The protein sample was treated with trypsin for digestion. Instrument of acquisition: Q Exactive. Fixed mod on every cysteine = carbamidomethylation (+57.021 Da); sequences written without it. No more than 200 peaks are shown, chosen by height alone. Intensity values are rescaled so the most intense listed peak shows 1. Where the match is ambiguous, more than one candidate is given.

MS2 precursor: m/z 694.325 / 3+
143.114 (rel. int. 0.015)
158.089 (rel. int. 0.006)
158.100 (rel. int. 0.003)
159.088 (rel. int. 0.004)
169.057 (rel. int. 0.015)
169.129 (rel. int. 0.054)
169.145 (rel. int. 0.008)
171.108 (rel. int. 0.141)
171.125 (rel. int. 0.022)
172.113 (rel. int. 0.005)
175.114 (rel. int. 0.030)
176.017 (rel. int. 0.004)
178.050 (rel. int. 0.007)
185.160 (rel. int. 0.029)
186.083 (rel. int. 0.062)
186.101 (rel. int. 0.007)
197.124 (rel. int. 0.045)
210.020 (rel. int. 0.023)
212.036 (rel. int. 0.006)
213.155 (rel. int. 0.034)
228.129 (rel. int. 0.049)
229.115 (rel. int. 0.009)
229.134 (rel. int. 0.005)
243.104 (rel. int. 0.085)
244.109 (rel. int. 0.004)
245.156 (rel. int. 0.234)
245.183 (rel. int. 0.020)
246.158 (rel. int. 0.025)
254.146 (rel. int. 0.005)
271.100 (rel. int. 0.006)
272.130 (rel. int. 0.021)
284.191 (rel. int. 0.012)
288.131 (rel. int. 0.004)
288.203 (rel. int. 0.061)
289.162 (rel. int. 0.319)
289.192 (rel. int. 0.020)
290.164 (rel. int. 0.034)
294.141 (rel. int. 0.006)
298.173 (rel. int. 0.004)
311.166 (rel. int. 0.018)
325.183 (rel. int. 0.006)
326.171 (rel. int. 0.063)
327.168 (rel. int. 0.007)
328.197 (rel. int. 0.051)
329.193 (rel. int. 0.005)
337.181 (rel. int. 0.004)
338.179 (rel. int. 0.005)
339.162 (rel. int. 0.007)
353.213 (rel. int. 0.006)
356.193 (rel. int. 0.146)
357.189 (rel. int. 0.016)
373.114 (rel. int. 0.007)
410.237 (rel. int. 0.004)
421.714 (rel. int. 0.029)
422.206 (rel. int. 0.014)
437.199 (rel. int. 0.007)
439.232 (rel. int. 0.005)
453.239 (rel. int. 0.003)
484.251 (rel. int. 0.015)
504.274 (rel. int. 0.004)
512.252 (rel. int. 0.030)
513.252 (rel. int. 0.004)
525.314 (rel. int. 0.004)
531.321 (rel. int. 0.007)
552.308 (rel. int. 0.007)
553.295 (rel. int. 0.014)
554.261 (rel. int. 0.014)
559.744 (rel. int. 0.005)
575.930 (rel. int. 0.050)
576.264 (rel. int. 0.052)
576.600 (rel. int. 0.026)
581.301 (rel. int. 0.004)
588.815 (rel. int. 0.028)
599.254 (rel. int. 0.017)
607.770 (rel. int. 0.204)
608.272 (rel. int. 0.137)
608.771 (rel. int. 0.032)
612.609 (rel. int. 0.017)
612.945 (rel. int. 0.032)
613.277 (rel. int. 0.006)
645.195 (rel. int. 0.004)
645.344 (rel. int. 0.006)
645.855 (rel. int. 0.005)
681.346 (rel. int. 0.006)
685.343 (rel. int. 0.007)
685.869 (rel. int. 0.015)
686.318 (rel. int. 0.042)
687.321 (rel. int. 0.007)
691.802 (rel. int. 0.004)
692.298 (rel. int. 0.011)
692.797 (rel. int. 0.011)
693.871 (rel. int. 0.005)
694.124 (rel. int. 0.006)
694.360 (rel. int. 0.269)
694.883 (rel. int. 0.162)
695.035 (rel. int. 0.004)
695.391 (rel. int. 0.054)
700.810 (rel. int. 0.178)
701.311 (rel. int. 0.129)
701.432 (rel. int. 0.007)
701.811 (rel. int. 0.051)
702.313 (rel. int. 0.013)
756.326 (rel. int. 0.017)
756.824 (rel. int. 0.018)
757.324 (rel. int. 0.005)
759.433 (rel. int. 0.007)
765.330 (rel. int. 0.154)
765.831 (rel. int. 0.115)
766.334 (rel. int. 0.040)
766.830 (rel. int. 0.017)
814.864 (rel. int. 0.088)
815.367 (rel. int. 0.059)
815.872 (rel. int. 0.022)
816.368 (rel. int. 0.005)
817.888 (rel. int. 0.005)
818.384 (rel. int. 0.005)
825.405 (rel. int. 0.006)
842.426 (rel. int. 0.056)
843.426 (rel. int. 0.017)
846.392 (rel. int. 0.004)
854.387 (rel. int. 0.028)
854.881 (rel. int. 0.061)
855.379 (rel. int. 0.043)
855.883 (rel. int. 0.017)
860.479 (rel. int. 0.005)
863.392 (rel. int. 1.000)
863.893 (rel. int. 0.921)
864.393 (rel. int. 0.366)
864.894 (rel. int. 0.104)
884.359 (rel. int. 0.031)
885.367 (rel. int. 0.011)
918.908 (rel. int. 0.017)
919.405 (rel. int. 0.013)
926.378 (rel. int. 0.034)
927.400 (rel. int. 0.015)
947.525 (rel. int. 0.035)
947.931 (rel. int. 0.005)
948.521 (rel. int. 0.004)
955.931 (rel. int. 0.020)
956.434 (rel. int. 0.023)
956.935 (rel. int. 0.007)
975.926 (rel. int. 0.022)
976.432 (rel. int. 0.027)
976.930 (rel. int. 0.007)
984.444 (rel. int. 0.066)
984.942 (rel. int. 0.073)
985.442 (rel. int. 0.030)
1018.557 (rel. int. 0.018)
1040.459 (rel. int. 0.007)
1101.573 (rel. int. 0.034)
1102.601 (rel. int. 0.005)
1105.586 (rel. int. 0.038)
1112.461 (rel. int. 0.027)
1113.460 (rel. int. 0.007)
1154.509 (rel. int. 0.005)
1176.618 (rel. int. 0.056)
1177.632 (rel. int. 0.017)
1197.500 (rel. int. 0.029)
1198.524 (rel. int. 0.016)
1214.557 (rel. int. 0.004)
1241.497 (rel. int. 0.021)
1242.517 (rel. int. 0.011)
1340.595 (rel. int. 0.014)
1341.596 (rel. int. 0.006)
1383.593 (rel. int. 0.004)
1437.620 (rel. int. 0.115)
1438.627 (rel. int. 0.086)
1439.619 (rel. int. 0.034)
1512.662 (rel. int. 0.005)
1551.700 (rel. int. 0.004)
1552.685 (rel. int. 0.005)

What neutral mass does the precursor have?
2079.953 Da = 3 × (m/z − 1.00728).

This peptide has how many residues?
A total of 18 residues.

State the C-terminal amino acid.
Residue: arginine (R).

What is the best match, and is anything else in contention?
1. LGGQPVEWPCDRPQGDNR [0.99]

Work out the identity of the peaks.
863.392 y14^2 | 863.893 y14^2 iso1 | 864.393 y14^2 iso2 | 289.162 y2 | 607.770 y10^2 | 700.810 y11^2 | 765.330 y12^2 | 356.193 b4 | 608.272 y10^2 iso1 | 701.311 y11^2 iso1 | 765.831 y12^2 iso1 | 864.894 y14^2 iso3 | 814.864 y13^2 | 984.942 y17^2 iso1 | 984.444 y17^2 | 326.171 int PVE | 854.881 y14-NH3^2 | 815.367 y13^2 iso1 | 842.426 y7 | 328.197 a4 | 701.811 y11^2 iso2 | 855.379 y14-NH3^2 iso1 | 686.318 y6 | 766.334 y12^2 iso2 | 290.164 y2 iso1 | 608.771 y10^2 iso2 | 985.442 y17^2 iso2 | 512.252 int PVEW | 1197.500 y10-NH3 | 421.714 y7^2 | 854.387 y14-H2O^2 | 976.432 y17-NH3^2 iso1 | 956.434 y16^2 iso1 | 975.926 y17-NH3^2 | 815.872 y13^2 iso2 | 955.931 y16^2 | 756.824 y12-NH3^2 | 756.326 y12-H2O^2 | 918.908 y15-NH3^2 | 855.883 y14-NH3^2 iso2 | 599.254 y10-NH3^2 | 843.426 y7 iso1 | 766.830 y12^2 iso3 | 702.313 y11^2 iso3 | 919.405 y15-NH3^2 iso1 | 692.797 y11-NH3^2 iso1 | 692.298 y11-NH3^2 | 976.930 y17-NH3^2 iso2 | 956.935 y16^2 iso2 | 687.321 y6 iso1 | 552.308 b6 | 339.162 b4-NH3 | 816.368 y13^2 iso3 | 757.324 y12-NH3^2 iso1 | 338.179 b4-H2O | 1383.593 y11-NH3 | 691.802 y11-H2O^2 | 513.252 int PVEW iso1

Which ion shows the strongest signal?
The peak at m/z 863.392 comes from y14^2, that is, the last 14 residues (PVEWPCDRPQGDNR), charge 2+.